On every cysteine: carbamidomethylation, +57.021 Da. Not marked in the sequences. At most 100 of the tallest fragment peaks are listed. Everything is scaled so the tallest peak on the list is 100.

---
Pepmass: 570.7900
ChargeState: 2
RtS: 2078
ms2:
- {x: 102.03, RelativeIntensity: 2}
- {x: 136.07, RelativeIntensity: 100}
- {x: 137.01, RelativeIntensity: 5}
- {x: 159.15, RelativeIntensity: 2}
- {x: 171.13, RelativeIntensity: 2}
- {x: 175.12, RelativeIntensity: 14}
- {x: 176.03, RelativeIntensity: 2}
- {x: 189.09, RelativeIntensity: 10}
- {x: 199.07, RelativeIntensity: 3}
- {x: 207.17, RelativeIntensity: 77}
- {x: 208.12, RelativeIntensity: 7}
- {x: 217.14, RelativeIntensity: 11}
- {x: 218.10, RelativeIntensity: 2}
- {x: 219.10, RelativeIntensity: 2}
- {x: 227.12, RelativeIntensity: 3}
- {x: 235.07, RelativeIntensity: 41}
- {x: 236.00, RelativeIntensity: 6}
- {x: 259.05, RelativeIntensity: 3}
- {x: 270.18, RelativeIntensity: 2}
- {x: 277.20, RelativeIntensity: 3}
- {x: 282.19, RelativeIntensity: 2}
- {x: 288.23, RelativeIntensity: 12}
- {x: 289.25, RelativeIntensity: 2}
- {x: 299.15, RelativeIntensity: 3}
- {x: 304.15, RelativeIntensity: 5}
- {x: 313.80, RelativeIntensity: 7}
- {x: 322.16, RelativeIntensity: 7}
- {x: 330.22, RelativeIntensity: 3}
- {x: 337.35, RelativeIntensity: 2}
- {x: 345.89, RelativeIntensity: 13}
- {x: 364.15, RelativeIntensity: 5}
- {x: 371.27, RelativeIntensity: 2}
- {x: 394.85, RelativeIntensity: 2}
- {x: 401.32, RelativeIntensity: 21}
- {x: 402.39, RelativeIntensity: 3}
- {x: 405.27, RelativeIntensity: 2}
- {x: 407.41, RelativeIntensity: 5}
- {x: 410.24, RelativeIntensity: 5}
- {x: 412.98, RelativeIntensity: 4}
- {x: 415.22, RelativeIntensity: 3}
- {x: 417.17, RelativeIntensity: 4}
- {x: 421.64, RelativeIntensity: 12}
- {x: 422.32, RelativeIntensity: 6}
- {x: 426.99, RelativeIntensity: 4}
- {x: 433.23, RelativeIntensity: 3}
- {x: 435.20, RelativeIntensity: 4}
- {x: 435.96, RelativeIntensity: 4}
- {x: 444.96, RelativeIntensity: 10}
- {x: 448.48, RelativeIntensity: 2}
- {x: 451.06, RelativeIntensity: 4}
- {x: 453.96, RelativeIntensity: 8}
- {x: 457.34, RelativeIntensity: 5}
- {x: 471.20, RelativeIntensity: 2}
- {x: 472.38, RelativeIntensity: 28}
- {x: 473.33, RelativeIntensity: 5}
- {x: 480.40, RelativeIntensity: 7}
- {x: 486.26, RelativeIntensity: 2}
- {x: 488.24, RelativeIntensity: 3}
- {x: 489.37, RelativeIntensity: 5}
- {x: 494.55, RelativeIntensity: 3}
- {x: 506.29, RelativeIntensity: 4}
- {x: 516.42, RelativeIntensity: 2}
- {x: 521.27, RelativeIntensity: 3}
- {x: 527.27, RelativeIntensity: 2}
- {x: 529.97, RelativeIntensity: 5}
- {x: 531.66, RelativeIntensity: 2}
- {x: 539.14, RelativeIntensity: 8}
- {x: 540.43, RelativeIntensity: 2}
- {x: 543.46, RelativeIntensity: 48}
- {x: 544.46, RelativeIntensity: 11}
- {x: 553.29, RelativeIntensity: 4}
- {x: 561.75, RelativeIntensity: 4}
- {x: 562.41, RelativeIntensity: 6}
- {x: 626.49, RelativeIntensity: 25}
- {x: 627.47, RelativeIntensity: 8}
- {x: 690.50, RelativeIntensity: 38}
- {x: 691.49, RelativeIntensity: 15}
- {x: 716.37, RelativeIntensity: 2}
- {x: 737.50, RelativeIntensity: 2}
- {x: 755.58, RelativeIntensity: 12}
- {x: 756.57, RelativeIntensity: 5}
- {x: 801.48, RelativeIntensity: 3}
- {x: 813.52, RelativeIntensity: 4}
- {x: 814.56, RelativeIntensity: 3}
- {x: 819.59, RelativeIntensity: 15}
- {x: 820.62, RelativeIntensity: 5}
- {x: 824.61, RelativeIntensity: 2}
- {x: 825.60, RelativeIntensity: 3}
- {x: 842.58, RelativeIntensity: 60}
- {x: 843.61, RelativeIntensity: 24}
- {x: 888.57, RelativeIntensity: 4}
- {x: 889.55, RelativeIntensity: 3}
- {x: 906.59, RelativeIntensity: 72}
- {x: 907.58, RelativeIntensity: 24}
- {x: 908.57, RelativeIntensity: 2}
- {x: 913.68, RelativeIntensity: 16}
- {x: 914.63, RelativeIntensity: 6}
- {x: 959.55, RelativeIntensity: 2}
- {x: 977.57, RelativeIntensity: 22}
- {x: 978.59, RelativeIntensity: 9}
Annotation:
175.12,y1 +R
288.23,y2 +L
401.32,y3 +L
472.38,y4 +A
543.46,y5 +A
690.50,y6 +M[Oxidation]
345.89,y6++
819.59,y7 +E
906.59,y8 +S
977.57,y9 +A
235.07,b2 +YA
322.16,b3 +S
801.48,y7-H2O
888.57,y8-H2O
444.96,y8-H2O++
959.55,y9-H2O
217.14,b2-H2O
304.15,b3-H2O
433.23,b4-H2O
207.17,a2
402.39,y3 13C
473.33,y4 13C
544.46,y5 13C
691.49,y6 13C
820.62,y7 13C
907.58,y8 13C
978.59,y9 13C
Candidate: YASEM[Oxidation]AALLR (confidence 0.99)
Modifications: oxidation on M5
Error: +0.8 ppm
Share of listed intensity explained: 51%
Precursor neutral mass: 1139.565 Da

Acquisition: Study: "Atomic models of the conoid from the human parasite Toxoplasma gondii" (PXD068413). The biological source of the sample is Toxoplasma gondii. Proteolysis: trypsin. The mass spectrometer was Orbitrap Eclipse. Low-resolution MS/MS; allow 0.5 m/z on fragment masses.